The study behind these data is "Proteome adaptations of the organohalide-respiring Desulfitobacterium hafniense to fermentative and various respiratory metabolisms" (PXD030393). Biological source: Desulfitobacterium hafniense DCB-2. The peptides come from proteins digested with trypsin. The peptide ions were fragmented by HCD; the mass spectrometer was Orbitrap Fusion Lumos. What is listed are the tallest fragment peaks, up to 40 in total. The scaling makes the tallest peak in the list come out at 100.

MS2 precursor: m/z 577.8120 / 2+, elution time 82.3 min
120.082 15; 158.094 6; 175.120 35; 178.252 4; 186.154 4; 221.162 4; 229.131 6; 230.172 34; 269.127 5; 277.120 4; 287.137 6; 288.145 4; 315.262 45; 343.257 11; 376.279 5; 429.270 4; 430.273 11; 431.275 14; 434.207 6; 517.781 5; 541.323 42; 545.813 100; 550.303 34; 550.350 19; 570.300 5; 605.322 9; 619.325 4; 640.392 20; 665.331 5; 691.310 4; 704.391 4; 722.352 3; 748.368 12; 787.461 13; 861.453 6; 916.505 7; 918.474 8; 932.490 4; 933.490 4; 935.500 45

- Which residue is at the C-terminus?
  Arginine, i.e. R.

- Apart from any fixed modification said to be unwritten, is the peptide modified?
  Yes. Present: a TMT 6/10/11-plex tag on the N-terminus and oxidation on M2.

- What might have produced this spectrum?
    [TMT6plex]-IM[Oxidation]DVFER 99%

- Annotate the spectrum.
  120.082: imm(F), 158.094: y1-NH3, 175.120: y1, 230.172: cleaved tag, 287.137: y2-NH3, 315.262: a1, 343.257: b1, 434.207: y3-NH3, 541.323: b3-CH4SO, 545.813: precursor-CH4SO 2+, 550.303: y4, 605.322: b3, 640.392: b4-CH4SO, 665.331: y5, 704.391: b4, 748.368: y6-CH4SO, 787.461: b5-CH4SO, 916.505: b6-CH4SO